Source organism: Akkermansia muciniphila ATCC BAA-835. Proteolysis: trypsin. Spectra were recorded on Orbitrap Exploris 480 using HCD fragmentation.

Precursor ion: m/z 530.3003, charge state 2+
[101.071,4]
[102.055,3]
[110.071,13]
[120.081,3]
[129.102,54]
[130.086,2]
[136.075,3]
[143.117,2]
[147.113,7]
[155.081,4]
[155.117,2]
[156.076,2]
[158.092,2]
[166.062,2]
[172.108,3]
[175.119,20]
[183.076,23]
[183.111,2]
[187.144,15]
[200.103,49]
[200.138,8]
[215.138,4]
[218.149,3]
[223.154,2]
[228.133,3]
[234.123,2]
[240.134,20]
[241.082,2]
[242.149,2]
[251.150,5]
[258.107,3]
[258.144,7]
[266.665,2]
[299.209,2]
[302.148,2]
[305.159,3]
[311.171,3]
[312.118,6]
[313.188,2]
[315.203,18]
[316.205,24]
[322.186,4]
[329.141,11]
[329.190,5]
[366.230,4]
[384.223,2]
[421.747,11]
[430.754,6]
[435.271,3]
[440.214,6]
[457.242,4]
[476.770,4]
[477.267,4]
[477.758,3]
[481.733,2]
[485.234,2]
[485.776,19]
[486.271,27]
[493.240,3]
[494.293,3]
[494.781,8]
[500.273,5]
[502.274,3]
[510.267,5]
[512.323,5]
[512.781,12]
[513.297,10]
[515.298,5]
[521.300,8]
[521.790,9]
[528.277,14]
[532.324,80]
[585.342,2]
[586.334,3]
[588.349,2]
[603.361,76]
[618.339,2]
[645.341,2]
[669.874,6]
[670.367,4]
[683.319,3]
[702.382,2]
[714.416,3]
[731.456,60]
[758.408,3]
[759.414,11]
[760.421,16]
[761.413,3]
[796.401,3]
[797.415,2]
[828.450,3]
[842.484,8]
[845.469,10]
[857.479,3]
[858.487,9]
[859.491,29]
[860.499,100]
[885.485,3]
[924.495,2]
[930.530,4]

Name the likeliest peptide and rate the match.
AQEKAPLFR 99%

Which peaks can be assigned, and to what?
y1 = 175.119, y2 = 322.186, y3 = 435.271, y4 = 532.324, y4++ = 266.665, y5 = 603.361, y6 = 731.456, y6++ = 366.230, y7 = 860.499, y7++ = 430.754, y8++ = 494.781, b2 = 200.103, b3 = 329.141, b4 = 457.242, b5 = 528.277, b8 = 885.485, y1-NH3 = 158.092, y2-NH3 = 305.159, y4-NH3 = 515.298, y5-NH3 = 586.334, y7-H2O = 842.484, y7-H2O++ = 421.747, y8-H2O++ = 485.776, y8-NH3++ = 486.271, b2-NH3 = 183.076, b3-NH3 = 312.118, b4-NH3 = 440.214, b5-H2O = 510.267, a2 = 172.108, p-H2O++ = 521.300, p-NH3++ = 521.790, internal KA = 200.138, internal EK-H2O = 240.134, internal QE = 258.107, internal EK = 258.144, Imm-Q = 101.071, Imm-E = 102.055, Imm-F = 120.081